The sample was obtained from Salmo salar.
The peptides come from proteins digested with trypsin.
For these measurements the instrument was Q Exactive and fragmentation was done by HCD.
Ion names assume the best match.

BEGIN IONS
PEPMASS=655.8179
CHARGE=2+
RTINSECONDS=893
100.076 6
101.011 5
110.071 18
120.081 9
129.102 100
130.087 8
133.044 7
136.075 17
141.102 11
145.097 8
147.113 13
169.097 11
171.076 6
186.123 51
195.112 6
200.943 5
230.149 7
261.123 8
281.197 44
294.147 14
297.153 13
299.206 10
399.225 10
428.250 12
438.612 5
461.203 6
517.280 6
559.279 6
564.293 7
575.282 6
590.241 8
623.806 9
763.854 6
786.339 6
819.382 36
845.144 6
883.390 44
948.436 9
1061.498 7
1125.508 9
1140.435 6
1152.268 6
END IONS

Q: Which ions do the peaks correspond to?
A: 147.11 is y(1) +K | 294.15 is y(2) +M(ox) | 786.34 is y(6) | 883.39 is y(7) +P | 1125.51 is y(9) +LE | 186.12 is b(2) +GK | 299.21 is b(3) +L | 428.25 is b(4) +E | 129.10 is y(1)-18 | 130.09 is y(1)-17 | 230.15 is y(2)-64 | 819.38 is y(7)-64 | 948.44 is y(8)-64 | 169.10 is b(2)-17 | 281.20 is b(3)-18 | 261.12 is int(PY) | 461.20 is int(EPYA) | 590.24 is int(PYAEE) | 136.08 is immonium Y

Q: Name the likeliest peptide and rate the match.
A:
  GKLEPYAEEM(ox)K, secure, 99%

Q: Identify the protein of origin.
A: Apolipoprotein A-I (LOC106577499, A0A1S3N6U9), residues 116 to 126; the same sequence is also encoded elsewhere (other genes: 2).

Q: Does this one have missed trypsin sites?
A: 1, after K2.

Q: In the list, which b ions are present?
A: b2, b3 and b4.